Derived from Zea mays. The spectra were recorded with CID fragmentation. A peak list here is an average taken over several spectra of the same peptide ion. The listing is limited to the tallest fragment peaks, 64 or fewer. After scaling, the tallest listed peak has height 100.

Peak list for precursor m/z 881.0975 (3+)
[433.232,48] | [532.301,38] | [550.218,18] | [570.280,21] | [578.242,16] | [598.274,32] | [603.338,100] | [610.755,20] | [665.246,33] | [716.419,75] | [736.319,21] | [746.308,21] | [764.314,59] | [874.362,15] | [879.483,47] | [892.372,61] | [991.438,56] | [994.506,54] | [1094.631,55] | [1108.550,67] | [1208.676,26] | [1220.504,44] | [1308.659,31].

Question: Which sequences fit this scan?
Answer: WTFDDVQVNDISLNDYLAVNATK (confidence 98%)

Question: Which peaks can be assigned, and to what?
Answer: y6 at 603.338 | y7 at 716.419 | y10 at 1108.550 | b7 at 892.372 | b6 at 764.314 | b8 at 991.438 | y9 at 994.506 | y4 at 433.232 | y8 at 879.483 | b10 at 1220.504 | y5 at 532.301 | b5 at 665.246 | y12 at 1308.659 | a6 at 736.319 | b6-H2O at 746.308 | b4 at 550.218 | b7-H2O at 874.362